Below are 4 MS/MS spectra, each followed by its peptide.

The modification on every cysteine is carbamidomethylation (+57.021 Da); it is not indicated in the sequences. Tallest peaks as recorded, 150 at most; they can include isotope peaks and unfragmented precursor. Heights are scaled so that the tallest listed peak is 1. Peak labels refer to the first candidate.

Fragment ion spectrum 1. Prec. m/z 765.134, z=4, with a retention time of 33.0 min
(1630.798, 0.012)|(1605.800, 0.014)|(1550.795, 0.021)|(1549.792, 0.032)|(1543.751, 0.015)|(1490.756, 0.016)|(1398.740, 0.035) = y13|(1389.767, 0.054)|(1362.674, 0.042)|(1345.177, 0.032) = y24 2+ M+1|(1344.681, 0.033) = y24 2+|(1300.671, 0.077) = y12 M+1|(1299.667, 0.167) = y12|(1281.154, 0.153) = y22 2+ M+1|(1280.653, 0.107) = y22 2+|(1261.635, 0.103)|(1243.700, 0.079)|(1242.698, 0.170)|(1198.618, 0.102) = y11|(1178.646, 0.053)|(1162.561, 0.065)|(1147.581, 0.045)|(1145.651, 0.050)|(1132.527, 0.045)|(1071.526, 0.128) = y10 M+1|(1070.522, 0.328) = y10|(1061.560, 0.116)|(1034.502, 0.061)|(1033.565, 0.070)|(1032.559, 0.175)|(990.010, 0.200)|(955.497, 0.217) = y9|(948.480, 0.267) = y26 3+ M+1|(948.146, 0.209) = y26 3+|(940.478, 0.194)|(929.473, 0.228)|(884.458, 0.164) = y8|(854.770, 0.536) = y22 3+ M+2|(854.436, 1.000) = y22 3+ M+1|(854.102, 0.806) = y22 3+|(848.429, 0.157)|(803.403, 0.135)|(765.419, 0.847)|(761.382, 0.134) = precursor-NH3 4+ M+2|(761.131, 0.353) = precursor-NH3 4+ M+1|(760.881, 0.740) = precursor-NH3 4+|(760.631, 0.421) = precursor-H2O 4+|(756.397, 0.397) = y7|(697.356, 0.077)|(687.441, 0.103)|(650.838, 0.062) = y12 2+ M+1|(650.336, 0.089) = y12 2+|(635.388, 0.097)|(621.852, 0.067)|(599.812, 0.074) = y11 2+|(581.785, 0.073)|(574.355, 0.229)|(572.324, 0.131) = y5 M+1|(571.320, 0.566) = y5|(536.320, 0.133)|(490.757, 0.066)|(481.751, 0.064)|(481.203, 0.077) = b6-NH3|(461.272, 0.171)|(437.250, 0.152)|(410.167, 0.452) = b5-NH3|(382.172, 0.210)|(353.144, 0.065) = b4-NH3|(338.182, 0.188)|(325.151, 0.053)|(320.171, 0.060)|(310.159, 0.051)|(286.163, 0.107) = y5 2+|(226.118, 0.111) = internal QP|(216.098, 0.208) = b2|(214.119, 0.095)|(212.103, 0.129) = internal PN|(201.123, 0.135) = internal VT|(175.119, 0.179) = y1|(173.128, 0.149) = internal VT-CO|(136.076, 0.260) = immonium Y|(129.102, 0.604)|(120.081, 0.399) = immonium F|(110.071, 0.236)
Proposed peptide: QSGPGAPNLDRFYQQVTKDAQGQPGLER
Certainty: 0.90
Also possible: -
Stretches of unproven order: Q1-S2, G3-P4, G5-A6, P7-Q15, G22-Q23, P24-E27

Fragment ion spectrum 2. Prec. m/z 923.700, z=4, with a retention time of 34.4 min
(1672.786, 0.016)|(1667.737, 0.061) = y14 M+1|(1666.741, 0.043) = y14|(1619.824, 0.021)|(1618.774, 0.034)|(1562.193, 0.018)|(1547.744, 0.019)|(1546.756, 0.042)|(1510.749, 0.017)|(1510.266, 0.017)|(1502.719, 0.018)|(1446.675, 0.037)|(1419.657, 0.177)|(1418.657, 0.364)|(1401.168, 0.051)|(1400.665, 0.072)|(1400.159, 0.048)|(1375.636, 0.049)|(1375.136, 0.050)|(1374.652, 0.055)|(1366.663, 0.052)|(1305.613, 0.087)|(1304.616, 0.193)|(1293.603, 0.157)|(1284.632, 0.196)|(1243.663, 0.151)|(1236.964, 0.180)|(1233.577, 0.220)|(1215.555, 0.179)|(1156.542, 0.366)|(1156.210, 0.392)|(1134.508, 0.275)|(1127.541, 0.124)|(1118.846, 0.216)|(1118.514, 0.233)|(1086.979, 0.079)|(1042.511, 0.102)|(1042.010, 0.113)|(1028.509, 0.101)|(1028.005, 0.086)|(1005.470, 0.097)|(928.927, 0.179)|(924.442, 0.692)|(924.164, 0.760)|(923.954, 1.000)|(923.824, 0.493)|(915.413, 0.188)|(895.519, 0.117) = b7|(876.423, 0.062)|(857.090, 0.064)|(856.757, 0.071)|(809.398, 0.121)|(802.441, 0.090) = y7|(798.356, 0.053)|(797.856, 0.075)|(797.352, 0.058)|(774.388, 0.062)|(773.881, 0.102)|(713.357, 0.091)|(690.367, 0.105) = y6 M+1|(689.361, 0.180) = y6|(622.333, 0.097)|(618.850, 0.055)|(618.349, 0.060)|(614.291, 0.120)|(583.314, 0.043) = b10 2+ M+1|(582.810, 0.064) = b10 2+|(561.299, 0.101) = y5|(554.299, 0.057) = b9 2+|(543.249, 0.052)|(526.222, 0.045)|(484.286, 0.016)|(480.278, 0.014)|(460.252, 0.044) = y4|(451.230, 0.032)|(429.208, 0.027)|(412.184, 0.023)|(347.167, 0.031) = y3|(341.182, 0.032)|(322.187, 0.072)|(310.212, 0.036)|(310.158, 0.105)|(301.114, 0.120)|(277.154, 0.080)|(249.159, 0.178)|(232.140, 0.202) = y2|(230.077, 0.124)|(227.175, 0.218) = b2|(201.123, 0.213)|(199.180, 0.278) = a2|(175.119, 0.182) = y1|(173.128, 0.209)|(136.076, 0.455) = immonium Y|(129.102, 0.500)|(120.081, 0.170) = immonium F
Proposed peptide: LLLFDRHPDGVASVSFRDPEEADYCIQTLDGR
Certainty: 0.90
Also possible: -
Stretches of unproven order: L3-H7, P8-D9, V11-D18, P19-C25

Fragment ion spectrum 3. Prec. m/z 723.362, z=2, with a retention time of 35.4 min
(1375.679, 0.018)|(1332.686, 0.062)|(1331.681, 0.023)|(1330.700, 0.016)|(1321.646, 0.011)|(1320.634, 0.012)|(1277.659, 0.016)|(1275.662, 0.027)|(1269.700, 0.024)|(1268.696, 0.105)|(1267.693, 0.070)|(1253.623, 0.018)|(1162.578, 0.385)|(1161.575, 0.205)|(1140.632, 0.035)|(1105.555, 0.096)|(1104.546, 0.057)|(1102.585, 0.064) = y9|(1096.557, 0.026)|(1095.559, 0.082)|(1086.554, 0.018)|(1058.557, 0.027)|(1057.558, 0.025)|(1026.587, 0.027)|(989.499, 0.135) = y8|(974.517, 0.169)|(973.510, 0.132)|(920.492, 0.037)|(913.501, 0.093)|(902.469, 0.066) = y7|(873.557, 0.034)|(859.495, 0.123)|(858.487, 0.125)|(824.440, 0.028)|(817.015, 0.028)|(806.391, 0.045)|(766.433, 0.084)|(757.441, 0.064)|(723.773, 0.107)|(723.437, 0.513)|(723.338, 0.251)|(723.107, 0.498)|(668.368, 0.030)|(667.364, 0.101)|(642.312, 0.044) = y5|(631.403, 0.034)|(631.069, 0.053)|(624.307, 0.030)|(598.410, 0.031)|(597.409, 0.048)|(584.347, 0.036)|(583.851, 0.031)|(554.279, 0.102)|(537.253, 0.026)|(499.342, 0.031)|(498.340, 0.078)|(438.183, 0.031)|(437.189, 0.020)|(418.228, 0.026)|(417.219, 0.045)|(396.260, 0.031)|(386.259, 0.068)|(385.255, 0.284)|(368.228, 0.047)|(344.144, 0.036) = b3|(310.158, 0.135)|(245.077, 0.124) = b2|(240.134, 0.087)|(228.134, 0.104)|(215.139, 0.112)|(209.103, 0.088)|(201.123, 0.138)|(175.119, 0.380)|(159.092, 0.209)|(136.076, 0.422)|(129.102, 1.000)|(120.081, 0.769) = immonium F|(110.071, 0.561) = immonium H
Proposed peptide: EDVLSFIQMHRA
Certainty: 0.90
Also possible: -
Stretches of unproven order: E1-D2, F6-I7, Q8-A12

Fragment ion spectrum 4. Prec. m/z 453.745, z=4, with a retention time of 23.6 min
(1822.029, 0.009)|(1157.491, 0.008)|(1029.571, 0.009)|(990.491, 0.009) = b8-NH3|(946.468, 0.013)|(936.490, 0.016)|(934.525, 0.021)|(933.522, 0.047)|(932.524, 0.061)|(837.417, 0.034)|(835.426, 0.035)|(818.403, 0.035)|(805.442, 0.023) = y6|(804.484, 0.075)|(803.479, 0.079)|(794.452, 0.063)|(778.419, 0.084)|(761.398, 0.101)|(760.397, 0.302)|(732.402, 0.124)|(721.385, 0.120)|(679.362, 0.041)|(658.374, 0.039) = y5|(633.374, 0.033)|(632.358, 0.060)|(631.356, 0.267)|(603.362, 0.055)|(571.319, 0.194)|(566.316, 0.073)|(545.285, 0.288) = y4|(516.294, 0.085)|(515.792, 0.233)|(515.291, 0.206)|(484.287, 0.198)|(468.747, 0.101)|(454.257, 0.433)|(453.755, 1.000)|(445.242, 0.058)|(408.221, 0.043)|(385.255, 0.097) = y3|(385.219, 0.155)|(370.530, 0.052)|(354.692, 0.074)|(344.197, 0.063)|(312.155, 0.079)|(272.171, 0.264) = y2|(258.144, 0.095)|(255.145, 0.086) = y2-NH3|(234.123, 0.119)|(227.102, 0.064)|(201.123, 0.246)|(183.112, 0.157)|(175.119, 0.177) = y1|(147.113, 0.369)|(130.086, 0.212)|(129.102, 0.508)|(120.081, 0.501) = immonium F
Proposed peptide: KLHEENKQFLCIPR
Certainty: 0.90
Also possible: -
Stretches of unproven order: K1-Q8

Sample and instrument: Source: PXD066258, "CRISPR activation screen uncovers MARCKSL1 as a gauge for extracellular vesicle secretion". This one is from Homo sapiens. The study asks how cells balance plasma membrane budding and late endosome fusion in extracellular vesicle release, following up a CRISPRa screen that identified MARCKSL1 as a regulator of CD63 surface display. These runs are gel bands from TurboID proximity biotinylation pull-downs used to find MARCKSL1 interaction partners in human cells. Enzymatic digestion was performed using trypsin. Fragmented by HCD.